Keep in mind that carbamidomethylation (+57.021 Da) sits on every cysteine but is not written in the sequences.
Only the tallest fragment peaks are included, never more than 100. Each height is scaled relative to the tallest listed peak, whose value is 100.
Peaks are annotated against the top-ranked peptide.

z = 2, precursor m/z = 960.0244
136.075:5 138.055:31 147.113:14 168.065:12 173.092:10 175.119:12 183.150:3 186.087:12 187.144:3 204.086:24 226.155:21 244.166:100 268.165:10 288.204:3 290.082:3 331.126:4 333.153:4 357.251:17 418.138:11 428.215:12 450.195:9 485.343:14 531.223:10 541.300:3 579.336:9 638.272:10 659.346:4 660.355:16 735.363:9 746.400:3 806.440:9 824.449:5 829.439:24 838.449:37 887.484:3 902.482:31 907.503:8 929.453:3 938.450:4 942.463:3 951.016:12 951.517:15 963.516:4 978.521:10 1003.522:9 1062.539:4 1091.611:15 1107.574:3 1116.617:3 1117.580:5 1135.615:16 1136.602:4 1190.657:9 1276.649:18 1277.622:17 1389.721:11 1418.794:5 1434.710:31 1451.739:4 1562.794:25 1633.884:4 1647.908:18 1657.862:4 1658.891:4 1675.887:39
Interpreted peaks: {"147.113": "y1 +K", "244.166": "y2 +P", "357.251": "y3 +L", "485.343": "y4 +K", "806.440": "y7 +PSD(+21.98)", "978.521": "y9 +AT", "1091.611": "y10 +L", "1418.794": "y13 +DLV", "1633.884": "y15 +SQ", "173.092": "b2 +AT", "1434.710": "b14", "1562.794": "b15 +K", "1675.887": "b16 +L", "838.449": "b16++", "226.155": "y2-H2O", "268.165": "b3-H2O", "1657.862": "b16-H2O", "829.439": "b16-H2O++", "951.016": "p-H2O++", "951.517": "p-NH3++", "331.126": "int. SQD", "450.195": "int. PSD(+21.98)K"}
Best match: ATISQDLVLATPSDKLPK and a sodium ion in place of a proton (+21.982 Da), position not fixed by the fragments (fairly confident)
Source protein: Vitellogenin domain-containing protein (DPMN_192633, A0A9D4BFA6); Position in protein: 291-308; Protein's organism: Dreissena polymorpha

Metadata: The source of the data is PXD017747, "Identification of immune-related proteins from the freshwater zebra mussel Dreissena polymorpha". This one is from Dreissena polymorpha. The peptides result from digestion with trypsin. Instrument: Q Exactive HF.